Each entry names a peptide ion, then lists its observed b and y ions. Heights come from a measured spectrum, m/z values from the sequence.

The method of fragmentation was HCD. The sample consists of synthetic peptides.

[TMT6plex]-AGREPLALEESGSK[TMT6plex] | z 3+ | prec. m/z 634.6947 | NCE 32
232.158 1 y2++
257.669 10 b3++
260.668 2 y3++
301.207 5 b1
304.184 2 y4++
322.190 32 b4++
370.716 2 b5++
376.276 25 y1
427.258 12 b6++
433.227 3 y6++
462.777 35 b7++
463.308 25 y2
489.769 2 y7++
514.330 3 b3
519.319 48 b8++
520.329 61 y3
583.840 100 b9++
607.361 94 y4
630.356 4 y10++
643.372 6 b4
648.361 94 b10++
691.878 34 b11++
720.388 18 b12++
736.404 62 y5
763.904 12 b13++
801.438 10 y13++
853.509 5 b6
865.446 55 y6
924.546 13 b7
978.531 19 y7
1037.630 8 b8
1049.568 12 y8
1166.673 6 b9
1259.704 15 y10
1295.716 5 b10
1388.747 2 y11

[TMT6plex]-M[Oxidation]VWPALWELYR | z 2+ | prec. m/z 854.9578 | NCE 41
175.119 100 y1
338.182 18 y2
377.206 54 b1
451.266 55 y3
476.274 24 b2
580.309 16 y4
662.353 19 b3
830.443 16 b5
943.527 10 b6
950.509 15 y7
1047.562 100 y8
1233.641 35 y9
1332.710 30 y10

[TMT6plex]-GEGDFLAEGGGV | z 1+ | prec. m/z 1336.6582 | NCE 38
287.192 8 b1
416.234 13 b2
473.256 5 b3
588.283 100 b4
735.351 31 b5
848.435 20 b6
919.472 10 b7
1048.515 4 b8
1105.536 2 b9

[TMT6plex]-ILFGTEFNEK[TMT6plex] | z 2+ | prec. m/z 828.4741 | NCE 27
343.254 100 b1
376.276 41 y1
456.338 78 b2
505.318 17 y2
603.407 51 b3
619.361 14 y3
660.428 13 b4
761.476 11 b5
766.430 28 y4
890.518 19 b6
895.472 14 y5
996.520 10 y6
1037.587 9 b7
1053.541 42 y7
1151.630 9 b8
1200.610 40 y8
1280.672 11 b9
1313.694 39 y9

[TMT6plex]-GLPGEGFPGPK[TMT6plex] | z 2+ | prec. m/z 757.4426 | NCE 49
287.192 100 b1
376.276 12 y1
400.276 44 b2
473.328 31 y2
497.328 2 b3
530.350 17 y3
554.350 7 b4
627.403 41 y4
683.393 11 b5
740.414 13 b6
774.471 2 y5
831.493 1 y6
887.482 4 b7
1114.609 1 y9

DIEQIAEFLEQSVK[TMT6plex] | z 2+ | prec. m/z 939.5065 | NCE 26
229.118 14 b2
358.161 12 b3
376.276 100 y1
475.344 34 y2
486.219 43 b4
562.376 42 y3
599.304 31 b5
670.341 22 b6
690.435 41 y4
799.383 26 b7
819.477 55 y5
932.561 62 y6
946.452 29 b8
1059.536 14 b9
1079.630 47 y7
1208.672 36 y8
1279.710 59 y9
1392.794 18 y10

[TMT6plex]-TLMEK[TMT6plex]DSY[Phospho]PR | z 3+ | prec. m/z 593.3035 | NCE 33
175.119 9 y1
272.172 9 y2
331.218 7 b1
444.302 5 b2
515.201 1 y3
531.325 8 b5++
537.763 12 y6++
575.342 4 b3
588.839 100 b6++
602.233 51 y4
632.355 12 b7++
667.804 5 y8++
704.385 4 b4
717.260 2 y5
724.346 7 y9++
753.869 14 b8++
802.396 11 b9++

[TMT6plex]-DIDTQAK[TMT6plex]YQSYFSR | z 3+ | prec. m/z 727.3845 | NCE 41
175.119 49 y1
262.151 8 y2
345.197 100 b1
409.219 8 y3
458.281 16 b2
572.283 8 y4
573.308 62 b3
615.858 28 b7++
654.351 5 y8++
659.315 12 y5
674.356 13 b4
689.869 3 y9++
697.390 9 b8++
761.419 12 b9++
787.373 6 y6
802.414 17 b5
804.423 10 y11++
804.935 14 b10++
873.452 13 b6
918.478 10 y13++
950.437 16 y7
1003.517 7 b13++
1307.695 3 y8
1378.732 3 y9

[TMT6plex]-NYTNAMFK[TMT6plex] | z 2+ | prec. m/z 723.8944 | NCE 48
344.213 100 b1
376.276 36 y1
507.276 32 b2
523.344 21 y2
608.324 20 b3
654.385 9 y3
722.367 40 b4
725.422 5 y4
793.404 17 b5
924.445 6 b6

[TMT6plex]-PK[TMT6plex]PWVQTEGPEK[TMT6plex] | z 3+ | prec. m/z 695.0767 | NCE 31
301.689 8 y3++
342.744 15 b2++
376.276 15 y1
484.310 15 b4++
533.844 38 b5++
597.874 38 b6++
602.371 23 y3
648.397 23 b7++
659.393 100 y4
712.919 46 b8++
741.429 23 b9++
788.435 23 y5
889.483 23 y6
1017.541 15 y7

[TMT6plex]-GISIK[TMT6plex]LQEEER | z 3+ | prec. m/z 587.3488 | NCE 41
175.119 100 y1
287.192 36 b1
304.162 94 y2
400.276 29 b2
433.204 24 y3
479.328 80 b5++
487.308 51 b3
535.871 41 b6++
562.247 13 y4
580.827 15 y7++
599.900 46 b7++
600.392 34 b4
664.421 40 b8++
680.885 21 y9++
690.305 18 y5
728.942 30 b9++
737.427 12 y10++
793.464 32 b10++
1160.647 14 y7

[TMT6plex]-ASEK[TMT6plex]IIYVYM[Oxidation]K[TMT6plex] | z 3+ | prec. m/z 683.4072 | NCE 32
301.207 9 b1
343.691 3 y3++
376.276 19 y1
388.239 3 b2
437.774 20 b4++
494.316 62 b5++
517.282 7 b3
523.311 8 y2
550.858 100 b6++
632.389 82 b7++
681.924 61 b8++
686.374 16 y3
763.455 13 b9++
766.470 3 y8++
785.443 6 y4
836.973 2 b10++
874.507 3 y10++
948.506 8 y5
987.624 2 b5
1061.590 2 y6
1100.708 2 b6
1263.771 2 b7
1362.840 1 b8

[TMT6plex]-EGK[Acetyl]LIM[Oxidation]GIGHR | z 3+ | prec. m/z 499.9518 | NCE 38
175.119 17 y1
185.103 1 y3++
241.645 2 y4++
270.156 1 y5++
293.674 16 b3++
312.178 7 y2
343.674 7 y6++
350.216 6 b4++
359.213 3 b1
369.199 27 y3
400.216 3 y7++
406.758 3 b5++
416.234 3 b2
480.275 2 b6++
482.283 8 y4
539.305 54 y5
586.340 100 b3
686.340 32 y6
699.424 73 b4
799.424 5 y7
812.508 14 b5
1016.565 2 b7

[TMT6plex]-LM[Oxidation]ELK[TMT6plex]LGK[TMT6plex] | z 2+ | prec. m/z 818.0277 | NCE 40
343.254 91 b1
376.276 51 y1
433.297 100 y2
452.323 11 y4++
490.290 10 b2
508.865 28 y5++
545.341 3 b5++
546.381 90 y3
573.387 13 y6++
619.332 12 b3
646.904 3 y7++
732.416 10 b4
903.639 54 y4
1016.723 40 y5
1089.674 9 b5
1145.766 32 y6
1202.758 6 b6